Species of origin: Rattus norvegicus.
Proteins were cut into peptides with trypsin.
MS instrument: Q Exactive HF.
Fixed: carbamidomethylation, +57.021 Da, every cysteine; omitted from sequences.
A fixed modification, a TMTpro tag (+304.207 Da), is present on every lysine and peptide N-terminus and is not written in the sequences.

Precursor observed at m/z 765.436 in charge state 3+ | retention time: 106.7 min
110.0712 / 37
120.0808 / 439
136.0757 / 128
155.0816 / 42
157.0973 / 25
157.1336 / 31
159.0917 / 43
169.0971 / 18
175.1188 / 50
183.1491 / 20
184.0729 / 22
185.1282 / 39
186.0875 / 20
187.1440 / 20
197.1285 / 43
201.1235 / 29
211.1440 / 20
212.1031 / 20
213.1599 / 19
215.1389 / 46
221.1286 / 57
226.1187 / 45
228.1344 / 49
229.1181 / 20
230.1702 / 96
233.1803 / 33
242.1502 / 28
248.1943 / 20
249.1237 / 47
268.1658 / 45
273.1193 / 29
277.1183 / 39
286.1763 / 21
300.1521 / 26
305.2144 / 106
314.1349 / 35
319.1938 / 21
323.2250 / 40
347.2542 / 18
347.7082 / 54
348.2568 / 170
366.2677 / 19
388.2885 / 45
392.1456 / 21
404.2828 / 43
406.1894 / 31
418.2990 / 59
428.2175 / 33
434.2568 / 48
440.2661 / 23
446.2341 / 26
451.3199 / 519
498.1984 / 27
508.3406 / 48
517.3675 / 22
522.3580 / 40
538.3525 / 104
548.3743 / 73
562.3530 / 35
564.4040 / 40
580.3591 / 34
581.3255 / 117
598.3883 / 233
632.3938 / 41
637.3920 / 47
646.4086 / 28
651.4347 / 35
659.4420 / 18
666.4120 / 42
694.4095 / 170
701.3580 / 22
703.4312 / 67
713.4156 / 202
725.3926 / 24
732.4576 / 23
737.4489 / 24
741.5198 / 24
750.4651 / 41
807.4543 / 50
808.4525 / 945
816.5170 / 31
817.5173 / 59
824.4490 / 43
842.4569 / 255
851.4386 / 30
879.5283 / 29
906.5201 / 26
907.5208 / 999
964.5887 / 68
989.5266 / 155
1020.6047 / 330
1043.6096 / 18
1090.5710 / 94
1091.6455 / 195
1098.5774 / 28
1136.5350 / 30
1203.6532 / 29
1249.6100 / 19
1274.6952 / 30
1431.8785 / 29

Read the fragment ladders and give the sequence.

Given a precursor m/z of 765.436 and a charge of 3+, the neutral mass equals 2293.286 Da.

y ions, from the C-terminus, starting at water plus a proton (19.018):
y1 451.3199: +432.3021 = K(+304.21)
y2 598.3883: +147.0684 = F
y3 713.4156: +115.0273 = D
y4 842.4569: +129.0413 = E
y5 989.5266: +147.0697 = F
y6 1090.5710: +101.0444 = T
y7 1203.6532: +113.0822 = L/I
y8 1274.6952: +71.0420 = A
Taking the last y ion from MH+ leaves 1019.60 = an unresolved gap

The b ladder begins at 1.007 (a proton) and is read from the N-terminus:
b1 434.2568: +433.2495 = E with the terminal +304.21
b2 581.3255: +147.0687 = F
b3 694.4095: +113.0840 = L/I
b4 808.4525: +114.0430 = N
b5 907.5208: +99.0683 = V
b6 1020.6047: +113.0839 = L/I
b7 1091.6455: +71.0408 = A

The peptide EFLNVLALTFEDFK is the match, with a theoretical mass of 2293.286 Da. The ladders do not distinguish L from I.

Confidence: secure, 99%
Peak identities: y1 451.3199, y2 598.3883, y3 713.4156, y4 842.4569, y5 989.5266, y6 1090.5710, y7 1203.6532, y8 1274.6952, b1 434.2568, b2 581.3255, b3 694.4095, b4 808.4525, b5 907.5208, b6 1020.6047, b7 1091.6455, y4-H2O 824.4490, a3 666.4120, a5 879.5283, int. LA-CO 157.1336, int. LA 185.1282, int. LT-CO 187.1440, int. LT-H2O 197.1285, int. VL 213.1599, int. LT 215.1389, int. TF-CO 221.1286, int. LN 228.1344, int. TF 249.1237, int. ALT-H2O 268.1658, int. FE 277.1183, int. ALT 286.1763, int. FED 392.1456, imm. F 120.0808, whole tag 305.2144